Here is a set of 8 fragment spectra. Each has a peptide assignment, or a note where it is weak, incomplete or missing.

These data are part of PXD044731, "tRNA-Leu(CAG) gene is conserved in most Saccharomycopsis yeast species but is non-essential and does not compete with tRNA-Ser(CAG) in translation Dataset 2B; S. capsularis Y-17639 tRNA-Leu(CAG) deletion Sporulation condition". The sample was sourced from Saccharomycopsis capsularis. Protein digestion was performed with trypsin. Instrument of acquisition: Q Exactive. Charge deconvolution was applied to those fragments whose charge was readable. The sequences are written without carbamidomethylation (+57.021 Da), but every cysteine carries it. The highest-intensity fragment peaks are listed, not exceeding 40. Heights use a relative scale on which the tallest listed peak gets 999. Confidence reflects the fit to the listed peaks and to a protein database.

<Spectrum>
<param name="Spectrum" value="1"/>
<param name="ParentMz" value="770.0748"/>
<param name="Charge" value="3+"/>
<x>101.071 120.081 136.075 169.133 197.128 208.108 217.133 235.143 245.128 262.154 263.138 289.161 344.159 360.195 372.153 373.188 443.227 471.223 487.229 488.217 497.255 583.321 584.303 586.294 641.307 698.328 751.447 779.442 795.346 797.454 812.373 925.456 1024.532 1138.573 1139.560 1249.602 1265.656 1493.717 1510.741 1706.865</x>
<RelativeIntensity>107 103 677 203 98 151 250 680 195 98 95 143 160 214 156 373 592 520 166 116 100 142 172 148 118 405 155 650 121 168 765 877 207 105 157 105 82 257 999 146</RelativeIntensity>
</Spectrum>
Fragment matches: no assignments
Best candidate: no reliable match

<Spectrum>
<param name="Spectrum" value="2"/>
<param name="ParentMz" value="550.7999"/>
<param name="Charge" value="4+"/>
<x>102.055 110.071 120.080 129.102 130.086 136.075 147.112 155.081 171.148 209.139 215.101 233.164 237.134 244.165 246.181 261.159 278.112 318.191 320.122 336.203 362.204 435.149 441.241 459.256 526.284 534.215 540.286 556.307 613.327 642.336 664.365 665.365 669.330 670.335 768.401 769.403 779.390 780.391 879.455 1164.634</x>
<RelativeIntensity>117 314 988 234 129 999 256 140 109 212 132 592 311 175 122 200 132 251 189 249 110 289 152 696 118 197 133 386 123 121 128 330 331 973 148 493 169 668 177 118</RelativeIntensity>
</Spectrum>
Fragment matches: no assignments
Best candidate: unassigned

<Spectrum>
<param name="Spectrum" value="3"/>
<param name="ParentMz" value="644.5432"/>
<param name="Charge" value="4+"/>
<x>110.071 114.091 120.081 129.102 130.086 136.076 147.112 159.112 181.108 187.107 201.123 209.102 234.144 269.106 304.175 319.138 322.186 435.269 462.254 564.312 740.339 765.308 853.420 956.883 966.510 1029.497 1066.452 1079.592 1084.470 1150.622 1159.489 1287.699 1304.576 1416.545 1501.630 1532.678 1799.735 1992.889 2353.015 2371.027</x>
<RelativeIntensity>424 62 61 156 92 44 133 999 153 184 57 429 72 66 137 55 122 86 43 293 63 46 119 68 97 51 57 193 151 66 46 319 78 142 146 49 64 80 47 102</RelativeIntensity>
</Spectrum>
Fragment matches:
159.112,a2
110.071,Imm-H
564.312,y5
187.107,b2
129.102,y1-H2O
1416.545,b12
147.112,y1
2371.027,y21-H2O
130.086,y1-NH3
956.883,b17++
269.106,MH internal
120.081,Imm-F
319.138,GFN internal
1029.497,y10-NH3
Best candidate: SVEMHHETLEQGLPGDNVGFNVK, carrying a calcium ion in place of two protons (+37.947 Da) at an undetermined site
ID confidence: 40%
Not ruled out: none of these [60%]

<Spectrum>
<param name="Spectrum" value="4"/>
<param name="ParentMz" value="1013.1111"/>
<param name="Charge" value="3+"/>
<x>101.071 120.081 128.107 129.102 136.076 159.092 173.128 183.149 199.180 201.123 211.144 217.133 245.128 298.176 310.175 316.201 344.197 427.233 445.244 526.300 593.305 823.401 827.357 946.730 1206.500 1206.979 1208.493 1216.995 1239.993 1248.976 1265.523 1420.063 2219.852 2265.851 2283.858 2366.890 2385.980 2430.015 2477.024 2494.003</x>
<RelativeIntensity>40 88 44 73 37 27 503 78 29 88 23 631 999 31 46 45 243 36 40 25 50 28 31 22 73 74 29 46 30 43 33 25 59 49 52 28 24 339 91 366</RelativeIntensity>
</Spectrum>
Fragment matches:
173.128,a2
2494.003,y21
2430.015,y21-CH4SO
344.197,VPF internal
120.081,Imm-F
201.123,b2
129.102,y1-H2O
2283.858,y19
593.305,y4
2265.851,y19-H2O
310.175,y2
445.244,b4
136.076,Imm-Y
427.233,b4-H2O
298.176,b3
159.092,Imm-W
526.300,b5-H2O
Best candidate: TVPFVPISGWNGDNM[Oxidation]IEASTNCPWYK and a calcium ion in place of two protons (+37.947 Da), position not fixed by the fragments
ID confidence: 40%
Not ruled out: none of these [60%]

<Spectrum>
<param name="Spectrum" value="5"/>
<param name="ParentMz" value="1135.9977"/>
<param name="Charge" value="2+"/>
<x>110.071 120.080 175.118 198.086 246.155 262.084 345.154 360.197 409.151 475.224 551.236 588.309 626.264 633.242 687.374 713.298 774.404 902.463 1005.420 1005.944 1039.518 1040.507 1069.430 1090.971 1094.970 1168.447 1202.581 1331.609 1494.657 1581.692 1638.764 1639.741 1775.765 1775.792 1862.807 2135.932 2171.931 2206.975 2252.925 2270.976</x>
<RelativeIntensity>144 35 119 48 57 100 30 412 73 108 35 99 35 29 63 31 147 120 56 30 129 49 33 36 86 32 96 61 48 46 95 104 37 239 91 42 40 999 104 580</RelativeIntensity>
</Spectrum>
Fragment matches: no assignments
Best candidate: unidentified

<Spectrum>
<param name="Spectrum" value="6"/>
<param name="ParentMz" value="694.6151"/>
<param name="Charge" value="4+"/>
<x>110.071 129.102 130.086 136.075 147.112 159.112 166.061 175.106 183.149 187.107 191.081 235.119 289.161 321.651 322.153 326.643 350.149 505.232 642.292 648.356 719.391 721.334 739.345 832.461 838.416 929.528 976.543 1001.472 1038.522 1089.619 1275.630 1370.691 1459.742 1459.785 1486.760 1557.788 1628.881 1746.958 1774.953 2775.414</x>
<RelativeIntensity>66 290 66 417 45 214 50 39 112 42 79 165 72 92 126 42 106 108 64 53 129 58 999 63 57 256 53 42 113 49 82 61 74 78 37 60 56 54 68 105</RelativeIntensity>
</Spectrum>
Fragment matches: no assignments
Best candidate: no peptide assigned

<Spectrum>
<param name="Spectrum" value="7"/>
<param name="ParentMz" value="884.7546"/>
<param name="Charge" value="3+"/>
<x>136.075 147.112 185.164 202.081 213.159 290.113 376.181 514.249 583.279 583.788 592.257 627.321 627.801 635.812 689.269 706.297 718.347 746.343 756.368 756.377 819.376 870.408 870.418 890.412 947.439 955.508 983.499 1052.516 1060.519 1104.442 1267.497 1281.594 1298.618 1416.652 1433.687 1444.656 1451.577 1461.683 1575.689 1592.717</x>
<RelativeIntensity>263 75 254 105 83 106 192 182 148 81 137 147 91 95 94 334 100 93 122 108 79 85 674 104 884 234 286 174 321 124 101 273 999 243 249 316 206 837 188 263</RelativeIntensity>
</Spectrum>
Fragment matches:
1298.618,b11
947.439,y9
1461.683,b12
870.418,b7
706.297,y6
1060.519,y10
1444.656,b12-NH3
983.499,b8
1281.594,b11-NH3
136.075,Imm-Y
1592.717,b13
1433.687,a12
955.508,a8
376.181,y3
1575.689,b13-NH3
514.249,b4
1052.516,b9-H2O
592.257,y5
756.377,b6
202.081,SN internal
890.412,y8
689.269,y6-NH3
583.788,b10-H2O++
819.376,y7
147.112,y1
Best candidate: YRGHLQ[Deamidated]NISNNYMIGAINSENDK
ID confidence: 90%
Not ruled out: YRGHLQN[Deamidated]ISNNYMIGAINSENDK [5%]
Too few site-determining ions to place the modification firmly.
Chemical formula: C112H174N34O39S
Theoretical neutral mass: 2651.2398 Da
Bond coverage: 14 of 22

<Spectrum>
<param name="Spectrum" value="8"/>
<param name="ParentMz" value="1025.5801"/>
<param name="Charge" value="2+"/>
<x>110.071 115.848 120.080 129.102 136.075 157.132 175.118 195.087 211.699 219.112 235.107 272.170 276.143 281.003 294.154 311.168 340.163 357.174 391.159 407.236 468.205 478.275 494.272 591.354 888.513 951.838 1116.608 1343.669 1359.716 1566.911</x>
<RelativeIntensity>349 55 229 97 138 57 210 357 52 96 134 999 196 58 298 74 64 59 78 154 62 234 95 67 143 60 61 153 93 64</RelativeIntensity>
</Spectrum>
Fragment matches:
195.087,b2
110.071,Imm-H
294.154,b3
478.275,b5
120.080,Imm-F
175.118,y1
276.143,b3-H2O
407.236,b4
888.513,y8
219.112,AF internal
494.272,y4
1359.716,y12
591.354,b6
357.174,DQL internal
Best candidate: HGVLALVDDQLPIIAFATR with an M+1 precursor
ID confidence: 99%
Not ruled out: none
Chemical formula: C94H153N25O26
Theoretical neutral mass: 2048.1419 Da
Bond coverage: 9 of 18